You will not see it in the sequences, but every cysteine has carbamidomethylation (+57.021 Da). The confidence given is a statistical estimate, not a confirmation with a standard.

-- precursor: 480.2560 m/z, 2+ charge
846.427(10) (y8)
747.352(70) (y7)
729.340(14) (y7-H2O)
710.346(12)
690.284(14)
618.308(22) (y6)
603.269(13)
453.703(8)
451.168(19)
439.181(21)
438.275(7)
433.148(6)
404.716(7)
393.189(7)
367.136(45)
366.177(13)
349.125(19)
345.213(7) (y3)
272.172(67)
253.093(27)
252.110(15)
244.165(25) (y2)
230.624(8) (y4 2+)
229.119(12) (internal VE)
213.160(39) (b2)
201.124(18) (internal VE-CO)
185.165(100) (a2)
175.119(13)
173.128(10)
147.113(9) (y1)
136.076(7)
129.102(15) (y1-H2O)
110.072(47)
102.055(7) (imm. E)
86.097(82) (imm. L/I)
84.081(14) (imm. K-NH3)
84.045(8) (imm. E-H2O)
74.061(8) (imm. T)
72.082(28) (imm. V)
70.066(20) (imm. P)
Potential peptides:
* LVESADTPK [0.99]
Theoretical neutral mass: 958.4971 Da; Intensity explained: 58%; From protein: Protein ELFN1 (ELFN1, P0C7U0); Residues: 511-519; Taxon: Homo sapiens; Precursor neutral mass: 958.497 Da; Residues the ladder does not order: S4-A5

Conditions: The sample originates from Homo sapiens. Sample details: strain: U2OS; treatment: hydroxyurea; time: 2 h; extract: His10-SUMO-2 conjugate purification (denaturing). Enzyme used for proteolysis: trypsin. Peptides were fragmented with HCD.